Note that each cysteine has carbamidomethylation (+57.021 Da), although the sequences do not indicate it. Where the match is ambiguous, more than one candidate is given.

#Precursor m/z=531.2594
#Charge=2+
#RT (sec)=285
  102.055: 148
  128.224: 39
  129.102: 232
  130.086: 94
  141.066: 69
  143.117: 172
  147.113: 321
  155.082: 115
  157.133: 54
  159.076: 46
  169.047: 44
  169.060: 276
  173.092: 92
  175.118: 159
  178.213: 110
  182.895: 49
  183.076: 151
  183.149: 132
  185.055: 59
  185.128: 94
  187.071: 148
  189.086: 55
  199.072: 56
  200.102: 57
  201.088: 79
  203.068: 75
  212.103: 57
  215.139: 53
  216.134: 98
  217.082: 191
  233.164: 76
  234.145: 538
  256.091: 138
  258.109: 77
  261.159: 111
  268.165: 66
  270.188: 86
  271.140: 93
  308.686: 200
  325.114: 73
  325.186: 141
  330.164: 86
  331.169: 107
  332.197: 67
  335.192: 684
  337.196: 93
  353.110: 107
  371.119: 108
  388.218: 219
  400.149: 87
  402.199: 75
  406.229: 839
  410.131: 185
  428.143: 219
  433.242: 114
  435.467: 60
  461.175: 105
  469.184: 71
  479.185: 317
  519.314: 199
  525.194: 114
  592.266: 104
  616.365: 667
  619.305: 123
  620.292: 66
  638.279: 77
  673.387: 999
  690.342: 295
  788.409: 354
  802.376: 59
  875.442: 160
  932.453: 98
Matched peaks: a1 = 102.06, y1-H2O = 129.10, y1-NH3 = 130.09, y1 = 147.11, GP internal = 155.08, LA-CO internal = 157.13, a2 = 159.08, b2-H2O = 169.06, AT internal = 173.09, SD-H2O internal = 185.06, LA internal = 185.13, b2 = 187.07, TS internal = 189.09, SD internal = 203.07, y2-H2O = 216.13, y2 = 234.15, b3-H2O = 256.09, GPL internal = 268.17, y6^2 = 308.69, y3 = 335.19, y7^2 = 337.20, b4-H2O = 371.12, y4-H2O = 388.22, y4 = 406.23, b5-H2O = 428.14, y5 = 519.31, b6-H2O = 525.19, y6 = 616.37, b7-H2O = 638.28, y7 = 673.39, y8 = 788.41, y9 = 875.44
Best hit: EGSDGPLATSK (prob. 0.99)
PTMs: none
Molecular formula: C43H72N12O19
Mass error: +0.5 ppm
Explained intensity: 64%
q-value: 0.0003
Measured neutral mass: 1060.504 Da
Order taken from the database: E1-G2

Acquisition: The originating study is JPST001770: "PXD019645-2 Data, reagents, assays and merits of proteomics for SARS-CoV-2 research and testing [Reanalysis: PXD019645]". Cleaved with trypsin. Spectra from Orbitrap Fusion Lumos.